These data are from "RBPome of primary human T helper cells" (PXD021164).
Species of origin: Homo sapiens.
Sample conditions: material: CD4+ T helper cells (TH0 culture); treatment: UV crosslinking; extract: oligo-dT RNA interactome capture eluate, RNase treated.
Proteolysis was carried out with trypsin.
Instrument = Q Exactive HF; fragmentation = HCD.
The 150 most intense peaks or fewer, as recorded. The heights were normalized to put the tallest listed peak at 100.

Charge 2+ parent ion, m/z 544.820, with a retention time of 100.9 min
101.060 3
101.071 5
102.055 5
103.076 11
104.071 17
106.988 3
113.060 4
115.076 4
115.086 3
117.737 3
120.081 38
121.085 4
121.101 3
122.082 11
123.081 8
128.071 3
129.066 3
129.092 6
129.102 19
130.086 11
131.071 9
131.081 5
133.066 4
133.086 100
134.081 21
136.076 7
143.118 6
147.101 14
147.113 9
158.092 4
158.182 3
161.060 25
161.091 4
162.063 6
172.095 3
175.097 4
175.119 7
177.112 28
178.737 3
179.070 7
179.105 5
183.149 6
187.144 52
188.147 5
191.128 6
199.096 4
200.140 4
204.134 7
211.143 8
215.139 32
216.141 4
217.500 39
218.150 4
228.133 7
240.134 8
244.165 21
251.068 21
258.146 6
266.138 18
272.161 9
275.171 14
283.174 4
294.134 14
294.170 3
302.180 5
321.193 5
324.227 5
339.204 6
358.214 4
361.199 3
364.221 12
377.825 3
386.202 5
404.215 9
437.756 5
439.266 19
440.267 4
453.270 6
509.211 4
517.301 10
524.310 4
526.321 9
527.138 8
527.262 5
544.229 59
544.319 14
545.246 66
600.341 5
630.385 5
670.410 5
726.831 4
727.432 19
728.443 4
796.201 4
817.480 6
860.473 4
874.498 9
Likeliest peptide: TLFPLIE(+57.02)AK
Reliability: 70%
Could also be: none found
Neutral mass: 1087.625 Da
Labelled peaks: 147.113 y1; 218.150 y2; 404.215 y3; 517.301 y4; 630.385 y5; 727.432 y6; 364.221 y6(2+); 874.498 y7; 437.756 y7(2+); 215.139 b2; 129.102 y1-H2O; 130.086 y1-NH3; 200.140 y2-H2O; 386.202 y3-H2O; 187.144 a2; 324.227 PLI internal; 358.214 LFP internal; 120.081 imm F; 121.085 imm F iso1; 188.147 a2 iso1; 216.141 b2 iso1